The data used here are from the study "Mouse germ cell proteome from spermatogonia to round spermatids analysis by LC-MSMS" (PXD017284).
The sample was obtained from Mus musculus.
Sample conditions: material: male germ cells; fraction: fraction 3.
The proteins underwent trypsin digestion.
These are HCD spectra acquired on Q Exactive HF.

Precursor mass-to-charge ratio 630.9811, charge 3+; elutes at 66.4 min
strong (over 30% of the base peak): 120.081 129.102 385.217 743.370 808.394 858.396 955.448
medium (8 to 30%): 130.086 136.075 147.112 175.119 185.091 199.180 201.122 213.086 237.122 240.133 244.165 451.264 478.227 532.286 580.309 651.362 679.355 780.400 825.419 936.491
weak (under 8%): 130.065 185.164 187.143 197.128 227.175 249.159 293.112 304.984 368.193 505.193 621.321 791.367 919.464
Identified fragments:
y1	175.12
y3	451.26
y4	580.31
y5	743.37
y6	858.40
y7	955.45
y7^2	478.23
b3	385.22
b4	532.29
b5	679.36
b6	808.39
b7	936.49
b3-NH3	368.19
b6-NH3	791.37
b7-NH3	919.46
a5	651.36
a6	780.40
internal-PD-CO	185.09
internal-PD	213.09
internal-YE	293.11
internal-PDYE	505.19
imm. F	120.08
imm. Y	136.08
Candidates:
1. RLDFFEKPDYEYLR, 0.99
Modifications: none; Intensity explained: 68%; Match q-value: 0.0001; From protein: Casein kinase I isoform gamma-1 (Csnk1g1, Q8BTH8); Position in protein: 295-308; Organism: Mus musculus; Stretches of unproven order: R1-D3, Y12-L13